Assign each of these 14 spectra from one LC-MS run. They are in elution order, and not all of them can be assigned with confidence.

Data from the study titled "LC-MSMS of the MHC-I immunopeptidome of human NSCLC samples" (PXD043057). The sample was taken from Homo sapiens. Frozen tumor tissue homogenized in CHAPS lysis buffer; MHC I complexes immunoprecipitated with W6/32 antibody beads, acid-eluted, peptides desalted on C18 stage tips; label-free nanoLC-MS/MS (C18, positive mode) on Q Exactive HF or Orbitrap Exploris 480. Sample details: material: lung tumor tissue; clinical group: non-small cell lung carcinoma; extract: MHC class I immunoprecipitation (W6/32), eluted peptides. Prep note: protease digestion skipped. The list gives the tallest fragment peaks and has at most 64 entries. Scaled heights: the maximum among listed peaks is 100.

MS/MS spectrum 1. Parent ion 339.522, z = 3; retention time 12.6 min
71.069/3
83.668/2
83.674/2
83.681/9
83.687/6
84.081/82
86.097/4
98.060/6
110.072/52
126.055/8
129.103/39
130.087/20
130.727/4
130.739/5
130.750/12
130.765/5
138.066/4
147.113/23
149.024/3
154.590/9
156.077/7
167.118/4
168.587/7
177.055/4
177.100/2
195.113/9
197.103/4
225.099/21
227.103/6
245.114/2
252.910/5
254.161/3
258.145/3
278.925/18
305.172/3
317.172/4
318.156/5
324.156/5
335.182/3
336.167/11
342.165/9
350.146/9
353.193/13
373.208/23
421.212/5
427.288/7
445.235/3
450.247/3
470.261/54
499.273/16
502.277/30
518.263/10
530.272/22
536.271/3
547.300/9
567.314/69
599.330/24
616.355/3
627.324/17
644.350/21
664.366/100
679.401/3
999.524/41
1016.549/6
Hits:
#1 KSHPPPPEK (0.99)
Modifications: none | Matched intensity: 69% | Backbone bonds with an ion: 5 of 8 | Source protein: Negative regulator of P-body association (NBDY, A0A0U1RRE5)
Fragment annotation: y6 (664.366) | imm(K-NH3) (84.081) | y5 (567.314) | y4 (470.261) | imm(H) (110.072) | y1-H2O (129.103) | y3 (373.208) | y1 (147.113) | b5-NH3 (530.272) | b6 (644.350) | int SH (225.099) | y1-NH3 (130.087) | b6-NH3 (627.324) | b3 (353.193) | b3-NH3 (336.167) | int PPPPE (518.263) | int PP (195.113) | b5 (547.300) | b3-NH3 2+ (168.587) | int PE (227.103) | prec (1016.549) | int PPE (324.156) | int SH-CO (197.103) | int PP-CO (167.118) | b4 (450.247) | a6 (616.355) | y2-H2O (258.145) | b3-H2O (335.182) | b3 2+ (177.100)

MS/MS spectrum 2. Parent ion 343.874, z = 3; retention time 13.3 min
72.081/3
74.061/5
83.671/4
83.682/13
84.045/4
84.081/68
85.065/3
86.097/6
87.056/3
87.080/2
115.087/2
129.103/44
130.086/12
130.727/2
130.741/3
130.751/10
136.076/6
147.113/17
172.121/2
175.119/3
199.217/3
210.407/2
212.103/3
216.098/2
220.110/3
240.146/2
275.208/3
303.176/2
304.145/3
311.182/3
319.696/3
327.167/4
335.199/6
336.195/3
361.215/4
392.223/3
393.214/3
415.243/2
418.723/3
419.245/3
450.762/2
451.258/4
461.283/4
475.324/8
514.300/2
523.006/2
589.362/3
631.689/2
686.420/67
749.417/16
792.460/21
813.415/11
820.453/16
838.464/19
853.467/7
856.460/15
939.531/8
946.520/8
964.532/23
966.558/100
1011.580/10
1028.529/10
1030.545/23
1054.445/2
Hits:
#1 KTNPNSIKK (0.99)
Modifications: none | Matched intensity: 39% | Backbone bonds with an ion: 6 of 8 | Source protein: Protein MCM10 homolog (MCM10, Q7L590)
Fragment annotation: imm(K-NH3) (84.081) | y6 (686.420) | y1-H2O (129.103) | y1 (147.113) | y1-NH3 (130.086) | y4 (475.324) | imm(L/I) (86.097) | y6-NH3 2+ (335.199) | y1 2+ (74.061) | b3-NH3 (327.167) | y8 2+ (451.258) | imm(N) (87.056) | y5 (589.362) | y2 (275.208) | y7-NH3 2+ (392.223)

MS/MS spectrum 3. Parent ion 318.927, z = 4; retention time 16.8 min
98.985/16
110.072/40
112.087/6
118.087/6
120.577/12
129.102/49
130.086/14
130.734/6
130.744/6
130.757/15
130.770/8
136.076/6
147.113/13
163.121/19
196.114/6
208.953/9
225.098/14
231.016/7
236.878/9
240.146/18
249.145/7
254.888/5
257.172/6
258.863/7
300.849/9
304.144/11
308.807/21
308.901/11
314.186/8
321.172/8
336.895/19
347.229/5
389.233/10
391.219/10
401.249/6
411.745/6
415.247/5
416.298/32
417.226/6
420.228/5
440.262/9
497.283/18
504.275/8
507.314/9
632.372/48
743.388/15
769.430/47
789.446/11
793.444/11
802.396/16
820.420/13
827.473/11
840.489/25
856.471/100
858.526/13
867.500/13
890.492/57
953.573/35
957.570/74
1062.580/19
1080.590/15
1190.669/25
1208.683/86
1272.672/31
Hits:
#1 RM(ox)ISHSELRK (0.99)
Modifications: oxidation on M2 | Matched intensity: 36% | Backbone bonds with an ion: 6 of 9 | Source protein: Putative phosphoserine phosphatase-like protein (PSPHP1, O15172)
Fragment annotation: y7 (856.471) | y1-H2O (129.102) | y5 (632.372) | y6 (769.430) | imm(H) (110.072) | y3 (416.298) | b9-CH4SO (1062.580) | b2-CH4SO (240.146) | y1-NH3 (130.086) | y1 (147.113) | b2 (304.144) | a3 (389.233) | b4-CH4SO (440.262) | imm(R-NH3) (112.087) | b3 (417.226)

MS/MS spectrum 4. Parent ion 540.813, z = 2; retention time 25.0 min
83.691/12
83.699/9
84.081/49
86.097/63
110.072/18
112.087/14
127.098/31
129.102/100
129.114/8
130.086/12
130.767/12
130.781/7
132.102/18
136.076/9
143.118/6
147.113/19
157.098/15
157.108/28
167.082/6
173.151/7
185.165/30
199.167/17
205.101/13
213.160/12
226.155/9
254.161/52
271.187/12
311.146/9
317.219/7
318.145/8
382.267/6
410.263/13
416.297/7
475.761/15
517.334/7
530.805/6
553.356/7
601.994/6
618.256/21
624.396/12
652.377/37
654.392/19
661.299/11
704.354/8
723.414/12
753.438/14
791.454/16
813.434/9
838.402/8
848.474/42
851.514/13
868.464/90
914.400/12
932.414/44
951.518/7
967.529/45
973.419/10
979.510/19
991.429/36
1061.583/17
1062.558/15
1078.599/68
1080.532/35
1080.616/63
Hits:
#1 IVDEAHRLK (0.80)
#2 IVDEAHRIK (0.15)
#3 VIDEAHRIK (0.05)
Fragment annotation, taking the likeliest candidate: y1-H2O (129.102) | y7 (868.464) | imm(L/I) (86.097) | prec (1080.616) | imm(K-NH3) (84.081) | y8 (967.529) | a2 (185.165) | y1 (147.113) | imm(H) (110.072) | y8-NH3 2+ (475.761) | imm(R-NH3) (112.087) | y6 (753.438) | b2 (213.160) | y5 (624.396) | y1-NH3 (130.086) | imm(R) (129.114) | y3 (416.297) | y4 (553.356)

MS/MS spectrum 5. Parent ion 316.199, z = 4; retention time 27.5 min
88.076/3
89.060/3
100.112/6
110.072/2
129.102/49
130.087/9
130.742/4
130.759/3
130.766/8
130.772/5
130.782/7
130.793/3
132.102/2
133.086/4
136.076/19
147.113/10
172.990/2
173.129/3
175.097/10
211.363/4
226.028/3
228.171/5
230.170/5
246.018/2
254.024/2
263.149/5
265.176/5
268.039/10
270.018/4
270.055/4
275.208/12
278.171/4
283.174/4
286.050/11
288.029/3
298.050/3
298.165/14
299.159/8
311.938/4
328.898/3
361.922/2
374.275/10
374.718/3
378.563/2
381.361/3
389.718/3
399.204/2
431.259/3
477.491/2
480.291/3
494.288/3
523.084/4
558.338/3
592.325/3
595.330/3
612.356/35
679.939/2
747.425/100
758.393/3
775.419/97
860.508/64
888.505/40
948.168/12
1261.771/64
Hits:
#1 RIREGYLVKK (0.99)
Modifications: none | Matched intensity: 74% | Backbone bonds with an ion: 6 of 9 | Source protein: Pleckstrin (PLEK, P08567)
Fragment annotation: a6 (747.425) | b6 (775.419) | prec (1261.771) | a7 (860.508) | y1-H2O (129.102) | b7 (888.505) | b5 (612.356) | imm(Y) (136.076) | b5-NH3 2+ (298.165) | y2 (275.208) | y1 (147.113) | y3 (374.275) | y1-NH3 (130.087) | b4 2+ (278.171) | prec-NH3 4+ (311.938) | b5-NH3 (595.330) | b8 2+ (494.288) | b6-NH3 (758.393) | b9 2+ (558.338)

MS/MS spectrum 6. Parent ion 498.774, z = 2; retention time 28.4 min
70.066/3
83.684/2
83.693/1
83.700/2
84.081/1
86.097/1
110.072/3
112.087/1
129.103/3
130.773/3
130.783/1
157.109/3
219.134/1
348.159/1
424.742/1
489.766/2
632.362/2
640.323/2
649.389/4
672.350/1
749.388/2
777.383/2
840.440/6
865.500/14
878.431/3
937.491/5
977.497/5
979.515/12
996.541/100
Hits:
#1 RPAPARPTM (0.90)
Modifications: none | Matched intensity: 63% | Backbone bonds with an ion: 3 of 8 | Source protein: SH3 domain-binding protein 1 (SH3BP1, Q9Y3L3)
Fragment annotation: prec (996.541) | y8 (840.440) | b6 (649.389) | imm(P) (70.066) | prec-H2O 2+ (489.766) | b6-NH3 (632.362) | y6 (672.350) | y3 (348.159) | imm(R-NH3) (112.087)

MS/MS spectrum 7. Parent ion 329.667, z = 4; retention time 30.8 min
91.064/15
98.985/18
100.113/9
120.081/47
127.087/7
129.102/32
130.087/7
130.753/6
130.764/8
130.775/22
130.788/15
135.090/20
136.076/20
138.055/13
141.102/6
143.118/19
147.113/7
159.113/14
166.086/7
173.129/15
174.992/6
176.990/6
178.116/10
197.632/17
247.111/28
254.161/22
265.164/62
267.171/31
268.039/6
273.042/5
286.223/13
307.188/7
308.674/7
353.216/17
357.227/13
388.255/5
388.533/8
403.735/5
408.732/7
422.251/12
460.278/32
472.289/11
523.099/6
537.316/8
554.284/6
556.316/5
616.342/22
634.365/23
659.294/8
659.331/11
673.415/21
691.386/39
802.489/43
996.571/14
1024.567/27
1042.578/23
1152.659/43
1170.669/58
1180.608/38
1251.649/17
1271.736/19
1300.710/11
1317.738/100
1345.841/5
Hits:
#1 AM(ox)YDKGPFRSK (0.90)
Modifications: oxidation on M2 | Matched intensity: 19% | Backbone bonds with an ion: 5 of 10 | Source protein: NAD(P)H dehydrogenase [quinone] 1 (NQO1, P15559)
Fragment annotation: imm(F) (120.081) | y6 (691.386) | y10-CH4SO (1180.608) | y1-H2O (129.102) | y5 (634.365) | imm(Y) (136.076) | y4 (537.316) | y1-NH3 (130.087) | y1 (147.113) | y3 3+ (130.753)

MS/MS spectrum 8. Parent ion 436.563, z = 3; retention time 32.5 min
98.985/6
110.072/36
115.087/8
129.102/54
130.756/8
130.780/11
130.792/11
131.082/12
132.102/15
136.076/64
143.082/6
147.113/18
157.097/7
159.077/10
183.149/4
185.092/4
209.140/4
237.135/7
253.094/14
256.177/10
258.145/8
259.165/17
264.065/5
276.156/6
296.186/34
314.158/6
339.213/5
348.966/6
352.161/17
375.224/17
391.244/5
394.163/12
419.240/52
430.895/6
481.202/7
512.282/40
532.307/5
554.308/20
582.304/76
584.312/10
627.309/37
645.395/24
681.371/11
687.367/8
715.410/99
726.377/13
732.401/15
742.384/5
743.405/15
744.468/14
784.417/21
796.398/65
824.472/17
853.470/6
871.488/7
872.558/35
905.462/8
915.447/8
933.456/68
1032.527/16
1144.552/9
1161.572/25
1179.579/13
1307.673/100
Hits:
#1 RVYYVDHVEK (0.99)
Modifications: none | Matched intensity: 63% | Backbone bonds with an ion: 8 of 9 | Source protein: E3 ubiquitin-protein ligase Itchy homolog (ITCH, Q96J02)
Fragment annotation: prec (1307.673) | b4 (582.304) | b7 (933.456) | b6 (796.398) | imm(Y) (136.076) | y1-H2O (129.102) | b3 (419.240) | y4 (512.282) | y5 (627.309) | imm(H) (110.072) | b9 (1161.572) | a4 (554.308) | y1 (147.113) | int VDH (352.161) | y3 (375.224) | b8 (1032.527) | int DH (253.094) | y6 (726.377) | b5 (681.371) | b2 (256.177) | b9-NH3 (1144.552) | a7 (905.462) | b7-H2O (915.447) | y2-H2O (258.145) | int DHVE (481.202) | int HV (237.135) | y5 2+ (314.158) | y2 (276.156) | a3 (391.244) | int HV-CO (209.140)

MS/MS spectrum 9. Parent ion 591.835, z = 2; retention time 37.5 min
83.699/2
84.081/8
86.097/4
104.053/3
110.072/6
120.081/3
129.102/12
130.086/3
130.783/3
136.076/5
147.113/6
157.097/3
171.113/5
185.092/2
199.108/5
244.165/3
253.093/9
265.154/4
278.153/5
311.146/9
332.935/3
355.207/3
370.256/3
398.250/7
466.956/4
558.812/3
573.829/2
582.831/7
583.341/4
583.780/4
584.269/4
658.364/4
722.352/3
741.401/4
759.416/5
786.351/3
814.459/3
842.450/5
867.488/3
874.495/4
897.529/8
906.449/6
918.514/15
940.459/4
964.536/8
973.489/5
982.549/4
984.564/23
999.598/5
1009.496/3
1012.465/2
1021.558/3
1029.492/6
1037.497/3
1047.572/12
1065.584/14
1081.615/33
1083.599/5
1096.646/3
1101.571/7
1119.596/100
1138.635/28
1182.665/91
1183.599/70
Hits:
#1 TPSGKRYKFV (0.99)
Modifications: none | Matched intensity: 36% | Backbone bonds with an ion: 5 of 9 | Source protein: Lymphocyte-specific protein 1 (LSP1, P33241)
Fragment annotation: prec (1182.665) | y9 (1081.615) | y8 (984.564) | b8 (918.514) | b9 (1065.584) | b9-H2O (1047.572) | imm(K-NH3) (84.081) | y7 (897.529) | prec-H2O 2+ (582.831) | a2 (171.113) | imm(Y) (136.076) | b2 (199.108) | y2 (265.154) | imm(F) (120.081)

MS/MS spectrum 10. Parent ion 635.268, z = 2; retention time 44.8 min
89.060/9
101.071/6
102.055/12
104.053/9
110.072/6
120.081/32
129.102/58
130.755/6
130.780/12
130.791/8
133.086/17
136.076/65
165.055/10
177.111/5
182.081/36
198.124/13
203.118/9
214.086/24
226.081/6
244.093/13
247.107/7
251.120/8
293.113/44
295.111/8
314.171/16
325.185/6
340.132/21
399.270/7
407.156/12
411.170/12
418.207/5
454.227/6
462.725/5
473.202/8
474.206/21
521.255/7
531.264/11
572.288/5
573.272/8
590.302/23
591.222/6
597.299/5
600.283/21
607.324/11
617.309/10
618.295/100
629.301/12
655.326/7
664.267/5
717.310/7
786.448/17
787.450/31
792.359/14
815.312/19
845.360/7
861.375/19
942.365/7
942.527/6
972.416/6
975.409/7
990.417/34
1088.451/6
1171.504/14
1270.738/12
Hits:
#1 FM(ox)KYMQNEY (0.95)
Modifications: oxidation on M2 | Matched intensity: 26% | Backbone bonds with an ion: 4 of 8 | Source protein: Nitric oxide synthase, inducible (NOS2, P35228)
Fragment annotation: imm(Y) (136.076) | y2-H2O (293.113) | y1 (182.081) | imm(F) (120.081) | y3-H2O (407.156) | imm(E) (102.055) | imm(M) (104.053) | b2 (295.111) | b5 (717.310) | y7 (975.409) | b6 (845.360) | b8 (1088.451) | imm(Q) (101.071)

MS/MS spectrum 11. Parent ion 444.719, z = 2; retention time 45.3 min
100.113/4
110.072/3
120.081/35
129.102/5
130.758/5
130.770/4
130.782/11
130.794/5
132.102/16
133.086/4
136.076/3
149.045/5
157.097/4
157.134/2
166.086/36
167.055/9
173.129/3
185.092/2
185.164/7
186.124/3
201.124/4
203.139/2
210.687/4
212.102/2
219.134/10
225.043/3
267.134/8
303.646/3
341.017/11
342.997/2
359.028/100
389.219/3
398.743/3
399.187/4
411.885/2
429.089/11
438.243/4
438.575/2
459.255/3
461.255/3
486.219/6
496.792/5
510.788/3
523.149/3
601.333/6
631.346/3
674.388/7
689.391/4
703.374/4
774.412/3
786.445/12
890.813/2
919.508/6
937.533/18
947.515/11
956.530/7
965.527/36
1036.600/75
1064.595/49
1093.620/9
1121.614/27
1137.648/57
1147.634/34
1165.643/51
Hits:
#1 SPVDSPSSL (0.90)
Modifications: none | Matched intensity: 6% | Backbone bonds with an ion: 5 of 8 | Source protein: Mitogen-activated protein kinase kinase kinase 1 (MAP3K1, Q13233)
Fragment annotation: y1 (132.102) | y2 (219.134) | b5 (486.219) | a2 (157.097) | y2-H2O (201.124) | b4 (399.187) | b2 (185.092)

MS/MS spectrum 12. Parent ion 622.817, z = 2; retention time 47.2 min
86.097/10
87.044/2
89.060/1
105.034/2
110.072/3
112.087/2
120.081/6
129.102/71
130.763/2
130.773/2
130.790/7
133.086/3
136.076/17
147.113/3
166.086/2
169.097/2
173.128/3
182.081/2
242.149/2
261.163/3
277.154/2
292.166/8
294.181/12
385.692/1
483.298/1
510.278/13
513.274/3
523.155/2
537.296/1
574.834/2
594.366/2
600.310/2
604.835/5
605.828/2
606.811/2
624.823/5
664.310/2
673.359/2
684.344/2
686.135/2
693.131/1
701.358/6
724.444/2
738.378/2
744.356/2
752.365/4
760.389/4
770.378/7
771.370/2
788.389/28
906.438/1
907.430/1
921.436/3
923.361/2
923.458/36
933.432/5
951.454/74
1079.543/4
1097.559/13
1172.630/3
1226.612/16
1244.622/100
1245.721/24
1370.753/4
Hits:
#1 RLNESTSYKF (0.99)
Modifications: none | Matched intensity: 57% | Backbone bonds with an ion: 6 of 9 | Source protein: Fibronectin type-III domain-containing protein 3A (FNDC3A, Q9Y2H6)
Fragment annotation: prec (1244.622) | b8 (951.454) | a8 (923.458) | b7 (788.389) | imm(Y) (136.076) | y2 (294.181) | imm(L/I) (86.097) | b7-H2O (770.378) | b6 (701.358) | imm(F) (120.081) | b9 (1079.543) | a7 (760.389) | b4 (513.274) | b5 (600.310) | y2-NH3 (277.154) | y1 (166.086) | imm(R-NH3) (112.087) | a6 (673.359) | b7-H2O 2+ (385.692)

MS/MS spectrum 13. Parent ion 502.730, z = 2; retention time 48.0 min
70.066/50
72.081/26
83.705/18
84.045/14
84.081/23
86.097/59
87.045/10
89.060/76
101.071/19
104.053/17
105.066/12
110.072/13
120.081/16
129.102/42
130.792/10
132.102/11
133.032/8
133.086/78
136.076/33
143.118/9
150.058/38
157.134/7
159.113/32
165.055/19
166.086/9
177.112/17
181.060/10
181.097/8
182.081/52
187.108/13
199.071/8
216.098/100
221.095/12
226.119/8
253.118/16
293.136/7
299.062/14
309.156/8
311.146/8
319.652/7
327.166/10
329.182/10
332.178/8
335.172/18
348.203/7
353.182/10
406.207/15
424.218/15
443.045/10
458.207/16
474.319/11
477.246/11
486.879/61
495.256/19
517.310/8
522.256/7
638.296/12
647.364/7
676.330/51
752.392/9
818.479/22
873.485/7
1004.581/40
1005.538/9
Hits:
#1 TPQMPTQAM (0.90)
Modifications: none | Matched intensity: 15% | Backbone bonds with an ion: 4 of 8 | Source protein: Stromal membrane-associated protein 2 (SMAP2, Q8WU79)
Fragment annotation: imm(P) (70.066) | y1 (150.058) | imm(Q) (101.071) | imm(M) (104.053) | b4 (458.207) | imm(Q-NH3) (84.045) | y2 (221.095) | b6-H2O (638.296) | b3 (327.166) | b3-H2O (309.156) | b2-H2O (181.097)
Further peaks fit a co-eluting peptide: SQIPGPTAAY, 2+, precursor 502.76. Ions: y1 (182.081) | b2 (216.098) | y2 (253.118) | b3 (329.182) | y5 (522.256) | y7 (676.330) | b8 (752.392)

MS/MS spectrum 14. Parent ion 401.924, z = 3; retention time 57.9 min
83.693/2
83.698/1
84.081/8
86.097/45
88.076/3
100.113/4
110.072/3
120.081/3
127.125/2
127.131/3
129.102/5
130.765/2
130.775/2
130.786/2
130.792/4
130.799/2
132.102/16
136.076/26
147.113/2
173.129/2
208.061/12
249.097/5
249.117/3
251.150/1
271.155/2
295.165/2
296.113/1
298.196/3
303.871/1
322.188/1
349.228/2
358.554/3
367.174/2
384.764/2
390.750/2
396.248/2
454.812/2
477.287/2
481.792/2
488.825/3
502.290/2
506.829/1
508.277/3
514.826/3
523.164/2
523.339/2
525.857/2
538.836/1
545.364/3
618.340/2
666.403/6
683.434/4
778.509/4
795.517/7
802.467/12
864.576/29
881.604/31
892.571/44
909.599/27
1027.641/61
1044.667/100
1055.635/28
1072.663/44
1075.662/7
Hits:
#1 KIRERIIYI (0.99)
Modifications: none | Matched intensity: 64% | Backbone bonds with an ion: 5 of 8 | Source protein: Spectrin beta chain, non-erythrocytic 1 (SPTBN1, Q01082)
Fragment annotation: a8 (1044.667) | imm(L/I) (86.097) | b8 (1072.663) | b7-NH3 (892.571) | a7 (881.604) | b8-NH3 (1055.635) | b7 (909.599) | imm(Y) (136.076) | y1 (132.102) | imm(K-NH3) (84.081) | y8 (1075.662) | b5-NH3 (666.403) | b5 (683.434) | b6-H2O (778.509) | y2 (295.165) | y7 2+ (481.792) | prec-NH3 3+ (396.248)